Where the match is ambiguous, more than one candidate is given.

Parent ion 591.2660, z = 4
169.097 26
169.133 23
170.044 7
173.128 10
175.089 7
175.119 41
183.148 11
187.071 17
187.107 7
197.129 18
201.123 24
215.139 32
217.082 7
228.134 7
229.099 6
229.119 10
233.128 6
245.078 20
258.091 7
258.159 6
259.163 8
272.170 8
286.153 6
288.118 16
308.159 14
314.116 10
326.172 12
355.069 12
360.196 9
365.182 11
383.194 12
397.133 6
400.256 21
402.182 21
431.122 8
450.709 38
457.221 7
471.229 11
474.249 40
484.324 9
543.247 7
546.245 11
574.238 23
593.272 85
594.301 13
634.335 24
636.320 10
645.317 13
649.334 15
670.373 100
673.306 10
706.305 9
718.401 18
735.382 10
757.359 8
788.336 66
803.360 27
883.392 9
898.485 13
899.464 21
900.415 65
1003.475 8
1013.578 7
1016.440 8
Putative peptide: RGEQCVDIDECTIPPYCHQR
Probability: 99%
Could also be: none
Elemental formula: C97H152N30O33S3
Monoisotopic mass: 2361.0300 Da
Error: +2.1 ppm
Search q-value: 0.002
Protein match: EGF-containing fibulin-like extracellular matrix protein 1 (EFEMP1, Q12805)
What each peak is: {"y1": 175.119, "y2-NH3": 286.153, "y6++": 402.182, "y7++": 450.709, "b4": 471.229, "y4": 543.247, "a5": 546.245, "b5": 574.238, "b6": 673.306, "y5": 706.305, "b7": 788.336, "y6": 803.360, "y7": 900.415, "b9": 1016.440}

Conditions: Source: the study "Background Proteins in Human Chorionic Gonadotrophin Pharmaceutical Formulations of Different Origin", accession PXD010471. The sample material stems from Homo sapiens. Digested with trypsin. Acquisition: HCD on Q Exactive.